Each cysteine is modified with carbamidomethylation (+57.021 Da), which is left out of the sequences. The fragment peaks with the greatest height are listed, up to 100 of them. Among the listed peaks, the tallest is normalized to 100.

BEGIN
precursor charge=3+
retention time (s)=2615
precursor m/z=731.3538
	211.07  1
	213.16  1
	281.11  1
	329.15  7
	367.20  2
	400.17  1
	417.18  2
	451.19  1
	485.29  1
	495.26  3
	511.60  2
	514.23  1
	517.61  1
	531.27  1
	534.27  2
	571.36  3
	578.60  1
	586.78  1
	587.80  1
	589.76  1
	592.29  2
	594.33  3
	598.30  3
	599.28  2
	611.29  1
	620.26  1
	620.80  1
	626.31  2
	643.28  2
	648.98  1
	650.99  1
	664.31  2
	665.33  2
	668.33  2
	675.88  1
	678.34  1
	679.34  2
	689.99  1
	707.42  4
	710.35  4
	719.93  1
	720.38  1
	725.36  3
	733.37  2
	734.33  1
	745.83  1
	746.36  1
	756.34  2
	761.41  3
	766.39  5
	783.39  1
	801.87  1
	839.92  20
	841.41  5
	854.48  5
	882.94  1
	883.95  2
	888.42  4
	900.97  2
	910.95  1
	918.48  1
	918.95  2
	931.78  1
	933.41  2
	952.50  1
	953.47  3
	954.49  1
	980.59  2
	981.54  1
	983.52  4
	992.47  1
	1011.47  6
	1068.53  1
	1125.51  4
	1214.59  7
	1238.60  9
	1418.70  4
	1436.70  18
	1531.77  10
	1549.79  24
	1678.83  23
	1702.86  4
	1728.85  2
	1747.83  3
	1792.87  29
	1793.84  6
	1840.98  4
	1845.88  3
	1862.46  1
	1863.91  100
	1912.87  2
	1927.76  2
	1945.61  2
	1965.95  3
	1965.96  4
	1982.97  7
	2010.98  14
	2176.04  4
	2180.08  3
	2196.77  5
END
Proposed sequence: AM(ox)DRLAEAHNLPTIENAFY, 98%
Mods: oxidation on M2
Theoretical neutral mass: 2191.0368 Da
Error: +1.3 ppm
Backbone bonds with an ion: 11 of 18
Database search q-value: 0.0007
Measured neutral mass: 2191.040 Da
Termini: one end was not made by the enzyme
Explained peaks: y2 329.15, y4 514.23, b11-NH3^2+ 611.29, internal PTIENA 626.31, y5 643.28, b12^2+ 668.33, precursor-H2O^3+ 725.36, b14-H2O^2+ 766.39, b15^2+ 839.92, b16-NH3^2+ 888.42, b9 1011.47, b10 1125.51, b11 1238.60, b13-H2O 1418.70, b13 1436.70, b14-H2O 1531.77, b14 1549.79, b15 1678.83, y15 1702.86, b16 1792.87, b17-H2O 1845.88, b17 1863.91, a18 1982.97, b18 2010.98

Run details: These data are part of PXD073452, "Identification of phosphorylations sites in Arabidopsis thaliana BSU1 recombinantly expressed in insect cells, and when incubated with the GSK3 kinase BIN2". The sample was prepared from Arabidopsis thaliana. The study maps in vitro phosphorylation sites of the Arabidopsis phosphatase BSU1 (Kelch domain, phosphatase domain and full-length protein) expressed in baculovirus-infected insect cells. The proteins were analysed alone (control) or after incubation with the GSK3 kinase BIN2 expressed in E. coli, with ATP and MgCl2. Cleaved with chymotrypsin.